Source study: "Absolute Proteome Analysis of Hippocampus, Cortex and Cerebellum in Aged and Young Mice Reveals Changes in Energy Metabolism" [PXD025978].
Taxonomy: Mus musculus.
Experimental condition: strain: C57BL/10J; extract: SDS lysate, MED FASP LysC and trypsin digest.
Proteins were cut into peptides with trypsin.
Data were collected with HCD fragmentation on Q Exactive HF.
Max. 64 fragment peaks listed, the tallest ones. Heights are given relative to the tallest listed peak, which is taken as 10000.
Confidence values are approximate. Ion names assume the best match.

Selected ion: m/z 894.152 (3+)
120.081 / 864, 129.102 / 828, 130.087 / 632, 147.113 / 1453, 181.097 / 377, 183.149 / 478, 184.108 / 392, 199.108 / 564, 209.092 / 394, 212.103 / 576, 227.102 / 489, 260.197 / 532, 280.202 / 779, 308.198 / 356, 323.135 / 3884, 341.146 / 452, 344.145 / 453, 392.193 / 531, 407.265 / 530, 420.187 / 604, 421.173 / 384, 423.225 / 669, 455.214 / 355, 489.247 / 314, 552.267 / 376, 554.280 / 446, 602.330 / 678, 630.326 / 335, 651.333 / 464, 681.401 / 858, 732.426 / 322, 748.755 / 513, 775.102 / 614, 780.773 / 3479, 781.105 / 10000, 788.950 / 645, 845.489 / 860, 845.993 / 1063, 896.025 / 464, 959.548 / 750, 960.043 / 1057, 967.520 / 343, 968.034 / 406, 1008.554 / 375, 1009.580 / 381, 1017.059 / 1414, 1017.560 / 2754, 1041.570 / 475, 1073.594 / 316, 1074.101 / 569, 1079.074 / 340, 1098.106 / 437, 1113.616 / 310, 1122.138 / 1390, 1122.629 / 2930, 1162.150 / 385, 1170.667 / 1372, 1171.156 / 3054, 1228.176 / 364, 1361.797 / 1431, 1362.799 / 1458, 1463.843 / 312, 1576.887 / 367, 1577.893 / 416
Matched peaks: 120.08 = F immonium, 129.10 = y1-H2O, 130.09 = y1-NH3, 147.11 = y1, 199.11 = a2, 209.09 = b2-H2O, 227.10 = b2, 260.20 = y2, 308.20 = internal PPI, 323.14 = b3-H2O, 341.15 = b3, 344.15 = internal DEV, 407.27 = y3, 420.19 = b4-H2O, 421.17 = b4-NH3, 423.23 = internal PPID, 455.21 = internal PIDE, 552.27 = internal PPIDE, 554.28 = internal PIDEV, 630.33 = b6-H2O, 651.33 = internal PPIDEV, 681.40 = y12 2+, 780.77 = y21 3+, 788.95 = y14 2+, 845.49 = y15 2+, 845.99 = y15 2+ M+1, 959.55 = y17 2+, 960.04 = y17 2+ M+1, 1008.55 = y18-NH3 2+, 1009.58 = y8, 1017.06 = y18 2+, 1017.56 = y18 2+ M+1, 1073.59 = y19 2+, 1074.10 = y19 2+ M+1, 1113.62 = y20-NH3 2+, 1122.14 = y20 2+, 1122.63 = y20 2+ M+1, 1162.15 = y21-NH3 2+, 1170.67 = y21 2+, 1361.80 = y12, 1362.80 = y12 M+1, 1576.89 = y14, 1577.89 = y14 M+1
Rank 1: EPNPPIDEVINTPGVVARFVEFLK [99%]
Theoretical neutral mass: 2679.4272 Da
Matched intensity: 65%
Protein match: Importin subunit alpha-5 (Kpna1, Q60960)
Organism: Mus musculus